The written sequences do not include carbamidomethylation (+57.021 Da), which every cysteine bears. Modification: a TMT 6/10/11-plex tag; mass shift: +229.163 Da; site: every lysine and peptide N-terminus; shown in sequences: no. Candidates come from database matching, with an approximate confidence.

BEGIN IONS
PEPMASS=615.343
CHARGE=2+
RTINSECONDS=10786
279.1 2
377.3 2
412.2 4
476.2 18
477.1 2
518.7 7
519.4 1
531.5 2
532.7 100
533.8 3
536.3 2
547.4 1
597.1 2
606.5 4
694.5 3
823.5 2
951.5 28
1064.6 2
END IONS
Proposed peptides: {"FLGFEQIF": "confident, 99%"}
Theoretical neutral mass: 1228.6695 Da | Explained intensity: 25% | Bond coverage: 6 of 7 | Neutral mass: 1228.671 Da | Stretches of unproven order: L2-G3
Fragment matches: 279.1 y2; 536.3 y4; 377.3 b1; 547.4 b3; 694.5 b4; 823.5 b5; 951.5 b6; 1064.6 b7; 606.5 parent-H2O^2

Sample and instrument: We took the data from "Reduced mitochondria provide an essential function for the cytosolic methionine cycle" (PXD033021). organism=Paratrimastix pyriformis. The sample: material: cells; tmt channels: differential centrifugation subcellular fractions (LOPIT). The proteins underwent trypsin digestion. Peptides were fragmented with CID and the spectra were recorded on Orbitrap Fusion. Fragment masses are of low resolution, good to about 0.5 m/z.